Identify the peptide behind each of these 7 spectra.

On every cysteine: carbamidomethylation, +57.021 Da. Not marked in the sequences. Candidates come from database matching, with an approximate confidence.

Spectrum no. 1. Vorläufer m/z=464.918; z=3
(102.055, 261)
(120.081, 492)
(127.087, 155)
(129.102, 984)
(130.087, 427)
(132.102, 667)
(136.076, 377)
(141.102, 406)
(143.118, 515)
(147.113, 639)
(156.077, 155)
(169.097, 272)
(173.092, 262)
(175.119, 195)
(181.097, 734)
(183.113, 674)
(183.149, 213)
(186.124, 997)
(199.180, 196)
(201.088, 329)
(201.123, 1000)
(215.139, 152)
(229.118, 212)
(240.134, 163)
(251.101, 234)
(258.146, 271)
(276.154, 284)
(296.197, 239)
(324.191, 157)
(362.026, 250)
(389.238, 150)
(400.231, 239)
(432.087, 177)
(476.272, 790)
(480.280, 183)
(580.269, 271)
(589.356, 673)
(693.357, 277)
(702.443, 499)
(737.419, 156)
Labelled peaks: 102.055 [immonium E], 129.102 [y1-H2O], 130.087 [y1-NH3], 136.076 [immonium Y], 147.113 [y1], 186.124 [a2], 480.280 [y4], 737.419 [y6]
Putative peptide: NVAELEKEYGIK
ID confidence: 90%
Elemental formula: C62H101N15O21
Calculated monoisotopic mass: 1391.7296 Da
Protein match: L-xylulose reductase (BJF96_g3324, A0A2J8C9H0)
Location: 61-72

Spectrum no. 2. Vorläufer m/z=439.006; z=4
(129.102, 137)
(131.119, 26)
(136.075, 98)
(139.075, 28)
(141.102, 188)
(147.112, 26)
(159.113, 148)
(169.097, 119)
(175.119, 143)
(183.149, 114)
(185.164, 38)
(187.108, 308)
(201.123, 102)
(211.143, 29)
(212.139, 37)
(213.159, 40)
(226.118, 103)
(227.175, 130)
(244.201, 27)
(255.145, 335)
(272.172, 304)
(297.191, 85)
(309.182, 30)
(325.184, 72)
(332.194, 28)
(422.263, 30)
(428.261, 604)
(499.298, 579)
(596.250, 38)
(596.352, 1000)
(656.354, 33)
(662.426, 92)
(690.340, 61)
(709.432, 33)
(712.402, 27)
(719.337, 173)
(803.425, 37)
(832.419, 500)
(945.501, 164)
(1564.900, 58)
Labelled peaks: 141.102 [PA-CO internal], 169.097 [PA internal], 175.119 [y1], 183.149 [IP-CO internal], 185.164 [IV-CO internal], 211.143 [IP internal], 213.159 [IV internal], 226.118 [PAG internal], 227.175 [II internal], 255.145 [y2-NH3], 272.172 [y2], 325.184 [PAGV internal], 428.261 [y4], 499.298 [y5], 596.352 [y6], 709.432 [y7], 719.337 [b7], 832.419 [b8], 945.501 [b9]
Putative peptide: AAFKDADIIVIPAGVPR
ID confidence: 99%
Elemental formula: C81H133N21O22
Calculated monoisotopic mass: 1751.9934 Da

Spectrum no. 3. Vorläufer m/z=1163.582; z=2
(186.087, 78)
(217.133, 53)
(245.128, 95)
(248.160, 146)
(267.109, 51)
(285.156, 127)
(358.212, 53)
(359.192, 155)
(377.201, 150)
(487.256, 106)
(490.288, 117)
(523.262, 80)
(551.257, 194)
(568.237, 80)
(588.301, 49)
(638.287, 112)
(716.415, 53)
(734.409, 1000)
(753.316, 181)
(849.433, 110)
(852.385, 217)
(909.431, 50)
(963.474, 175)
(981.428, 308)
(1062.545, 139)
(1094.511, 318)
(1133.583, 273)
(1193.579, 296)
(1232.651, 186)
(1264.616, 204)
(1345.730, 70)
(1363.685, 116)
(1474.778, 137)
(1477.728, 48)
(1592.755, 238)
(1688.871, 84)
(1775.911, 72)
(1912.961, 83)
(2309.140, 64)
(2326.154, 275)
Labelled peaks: 186.087 [b2], 217.133 [PF-CO internal], 245.128 [PF internal], 248.160 [y2], 267.109 [EH internal], 285.156 [b3], 358.212 [PFI internal], 359.192 [y3-H2O], 377.201 [y3], 487.256 [PFIE internal], 490.288 [y4], 523.262 [a5], 551.257 [b5], 588.301 [PFIET internal], 638.287 [b6], 734.409 [y6], 753.316 [b7], 849.433 [y7], 852.385 [b8], 963.474 [y8], 981.428 [b9], 1062.545 [y9], 1094.511 [b10], 1133.583 [y10], 1193.579 [b11], 1232.651 [y11], 1264.616 [b12], 1345.730 [y12], 1363.685 [b13], 1474.778 [y13], 1477.728 [b14], 1592.755 [b15], 1688.871 [y15], 1775.911 [y16], 1912.961 [y17], 2326.154 [precursor]
Putative peptide: NAVEHSDVEIVAVNDPFIETK
ID confidence: 99%
Elemental formula: C102H160N26O36
Calculated monoisotopic mass: 2325.1489 Da
Protein match: Glyceraldehyde-3-phosphate dehydrogenase (BJF96_g223, A0A2J8EG89)
Location: 21-41

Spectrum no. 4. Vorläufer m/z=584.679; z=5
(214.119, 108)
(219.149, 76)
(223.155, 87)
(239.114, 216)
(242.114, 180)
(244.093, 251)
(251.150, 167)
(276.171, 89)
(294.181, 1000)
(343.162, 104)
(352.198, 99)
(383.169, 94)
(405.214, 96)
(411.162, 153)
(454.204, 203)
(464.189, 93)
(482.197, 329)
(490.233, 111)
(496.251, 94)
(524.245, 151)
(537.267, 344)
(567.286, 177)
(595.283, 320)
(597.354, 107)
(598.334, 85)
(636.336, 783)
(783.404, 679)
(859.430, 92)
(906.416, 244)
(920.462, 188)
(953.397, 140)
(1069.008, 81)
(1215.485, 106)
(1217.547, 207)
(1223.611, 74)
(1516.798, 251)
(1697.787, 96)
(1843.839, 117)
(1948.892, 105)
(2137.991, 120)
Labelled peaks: 214.119 [VN internal], 223.155 [HL-CO internal], 239.114 [TH internal], 242.114 [b3-H2O], 244.093 [NE internal], 251.150 [HL internal], 276.171 [y2-H2O], 294.181 [y2], 343.162 [VNE internal], 352.198 [THL internal], 405.214 [y3-H2O], 411.162 [GDTH internal], 490.233 [FVNE internal], 537.267 [y4], 567.286 [y9²⁺], 636.336 [y5], 783.404 [y6], 920.462 [y7], 1516.798 [y12]
Putative peptide: STAGDTHLGGEDFDNRLVNHFVNEFK
ID confidence: 90%
Elemental formula: C127H187N37O43
Calculated monoisotopic mass: 2918.3583 Da
Protein match: Hsp70-like protein (BJF96_g302, A0A2J8E5I6)
Location: 222-247

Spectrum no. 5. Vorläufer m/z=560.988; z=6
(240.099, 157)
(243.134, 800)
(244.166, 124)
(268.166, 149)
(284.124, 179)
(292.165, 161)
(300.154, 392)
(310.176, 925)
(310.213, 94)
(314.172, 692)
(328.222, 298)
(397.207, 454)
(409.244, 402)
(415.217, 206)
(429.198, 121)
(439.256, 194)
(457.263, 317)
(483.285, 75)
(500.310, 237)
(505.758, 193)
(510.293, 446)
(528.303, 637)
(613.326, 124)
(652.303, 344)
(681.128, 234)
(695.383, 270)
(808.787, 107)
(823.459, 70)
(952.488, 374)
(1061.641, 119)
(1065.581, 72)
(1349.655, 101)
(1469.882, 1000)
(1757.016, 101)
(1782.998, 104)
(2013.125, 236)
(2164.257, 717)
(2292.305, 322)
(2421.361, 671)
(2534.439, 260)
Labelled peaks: 243.134 [LE internal], 292.165 [y2-H2O], 300.154 [AID internal], 310.176 [y2], 310.213 [b3-H2O], 314.172 [LEA internal], 328.222 [b3], 409.244 [y3], 429.198 [EAID internal], 439.256 [b4-H2O], 457.263 [b4], 500.310 [a5], 510.293 [b5-H2O], 528.303 [b5], 695.383 [PKRPTD internal], 1469.882 [y12], 1782.998 [y15], 2164.257 [y18], 2292.305 [y19], 2421.361 [y20], 2534.439 [y21]
Putative peptide: TLLEAIDAIEQPKRPTDKPLRLPLQDVYK
ID confidence: 90%
Elemental formula: C152H254N40O45
Calculated monoisotopic mass: 3359.8817 Da

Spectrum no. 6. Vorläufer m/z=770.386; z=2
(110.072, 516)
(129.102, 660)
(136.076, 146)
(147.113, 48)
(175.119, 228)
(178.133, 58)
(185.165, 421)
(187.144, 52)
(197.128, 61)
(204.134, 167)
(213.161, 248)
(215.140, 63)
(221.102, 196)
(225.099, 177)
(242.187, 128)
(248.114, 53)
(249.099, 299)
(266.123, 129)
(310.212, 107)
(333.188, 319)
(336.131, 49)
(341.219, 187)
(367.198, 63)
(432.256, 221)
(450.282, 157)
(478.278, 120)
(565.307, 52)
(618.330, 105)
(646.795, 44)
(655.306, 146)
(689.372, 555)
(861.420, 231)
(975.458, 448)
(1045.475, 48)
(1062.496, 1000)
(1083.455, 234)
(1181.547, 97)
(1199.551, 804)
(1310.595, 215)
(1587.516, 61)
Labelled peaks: 110.072 [immonium H], 175.119 [y1], 185.165 [a2], 213.161 [b2], 225.099 [HS internal], 266.123 [QH internal], 333.188 [y3], 341.219 [b3], 432.256 [y4], 450.282 [a4], 478.278 [b4], 565.307 [b5], 618.330 [y5], 655.306 [y12-H2O²⁺], 689.372 [y6], 861.420 [y8], 975.458 [y9], 1045.475 [y10-NH3], 1062.496 [y10], 1181.547 [y11-H2O], 1199.551 [y11], 1310.595 [y12-NH3]
Putative peptide: IVQHSNGDAWVSAR
ID confidence: 99%
Elemental formula: C66H102N22O21
Calculated monoisotopic mass: 1538.7590 Da
Protein match: Iron-sulfur cluster biogenesis chaperone, mitochondrial (BJF96_g2420, A0A2J8CSB9)
Location: 135-148

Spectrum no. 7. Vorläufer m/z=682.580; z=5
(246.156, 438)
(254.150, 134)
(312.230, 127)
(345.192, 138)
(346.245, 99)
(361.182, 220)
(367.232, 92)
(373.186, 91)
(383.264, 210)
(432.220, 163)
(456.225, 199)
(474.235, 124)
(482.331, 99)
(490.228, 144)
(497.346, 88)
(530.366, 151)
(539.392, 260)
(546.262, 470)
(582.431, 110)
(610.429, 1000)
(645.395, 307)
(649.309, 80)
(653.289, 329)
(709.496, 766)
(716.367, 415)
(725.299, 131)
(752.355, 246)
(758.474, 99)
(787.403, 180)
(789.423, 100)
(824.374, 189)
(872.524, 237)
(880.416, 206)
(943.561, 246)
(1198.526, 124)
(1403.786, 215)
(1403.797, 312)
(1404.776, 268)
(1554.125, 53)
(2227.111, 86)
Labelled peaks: 254.150 [VPG internal], 312.230 [VVL internal], 346.245 [y3], 367.232 [VAVP internal], 373.186 [PGAF internal], 383.264 [VLVA internal], 474.235 [PGAFT internal], 530.366 [y5], 539.392 [b5], 582.431 [a6], 610.429 [b6], 645.395 [y6], 709.496 [b7], 758.474 [y7], 872.524 [y8], 943.561 [y9], 1403.786 [y13]
Putative peptide: KVVLVAVPGAFTPTCSAAHVPSYLANLDALKAK
ID confidence: 90%
Elemental formula: C156H254N40O43S
Calculated monoisotopic mass: 3407.8639 Da
Protein match: Thioredoxin peroxidase (BJF96_g8783, A0A2J8E1W9)
Location: 46-78

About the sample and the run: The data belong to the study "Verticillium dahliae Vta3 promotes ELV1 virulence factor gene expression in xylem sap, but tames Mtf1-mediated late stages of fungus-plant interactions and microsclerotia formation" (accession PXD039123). In terms of species, the sample is from Verticillium dahliae JR2. Proteins were digested with trypsin. Acquisition was done on Q Exactive HF. Peaks come from MaxQuant's processed lists, in which most multiply charged fragments are given as 1+.